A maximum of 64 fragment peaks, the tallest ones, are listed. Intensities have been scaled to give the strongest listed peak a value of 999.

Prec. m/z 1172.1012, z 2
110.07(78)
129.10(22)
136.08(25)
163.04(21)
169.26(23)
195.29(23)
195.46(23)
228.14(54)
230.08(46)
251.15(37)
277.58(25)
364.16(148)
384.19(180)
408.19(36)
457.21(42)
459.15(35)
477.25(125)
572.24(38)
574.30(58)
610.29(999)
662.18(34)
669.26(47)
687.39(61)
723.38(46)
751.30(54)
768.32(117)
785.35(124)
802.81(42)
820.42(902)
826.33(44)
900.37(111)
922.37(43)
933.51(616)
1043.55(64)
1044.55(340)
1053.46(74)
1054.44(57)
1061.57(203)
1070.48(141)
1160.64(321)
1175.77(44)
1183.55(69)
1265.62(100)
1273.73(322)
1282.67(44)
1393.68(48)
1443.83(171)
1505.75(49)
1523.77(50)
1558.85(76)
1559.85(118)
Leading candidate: LNNDDNVDGLLVQLPLPEHID, probability 0.99
Molecular formula: C102H163N27O36 | Bonds covered: 13 of 20
Explained peaks:
110.07(78) imm. H
129.10(22) ?
136.08(25) ?
163.04(21) ?
169.26(23) ?
195.29(23) ?
195.46(23) ?
228.14(54) b2
230.08(46) ND internal
251.15(37) HI internal
277.58(25) ?
364.16(148) PEH internal
384.19(180) y3
408.19(36) ?
457.21(42) b4
459.15(35) NNDD internal
477.25(125) LPEH internal
572.24(38) b5
574.30(58) PLPEH internal
610.29(999) y5
662.18(34) ?
669.26(47) b6-NH3
687.39(61) PLPEHI internal
723.38(46) y6
751.30(54) ?
768.32(117) b7-NH3
785.35(124) b7
802.81(42) ?
820.42(902) y7
826.33(44) ?
900.37(111) b8
922.37(43) ?
933.51(616) y8
1043.55(64) y9-H2O
1044.55(340) y9-NH3
1053.46(74) b10-NH3
1054.44(57) ?
1061.57(203) y9
1070.48(141) b10
1160.64(321) y10
1175.77(44) ?
1183.55(69) b11
1265.62(100) b12-NH3
1273.73(322) y11
1282.67(44) ?
1393.68(48) b13-NH3
1443.83(171) y13
1505.75(49) b14-H2O
1523.77(50) b14
1558.85(76) y14
1559.85(118) y14 isotope

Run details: The sample originates from Homo sapiens. Fragmentation used: HCD.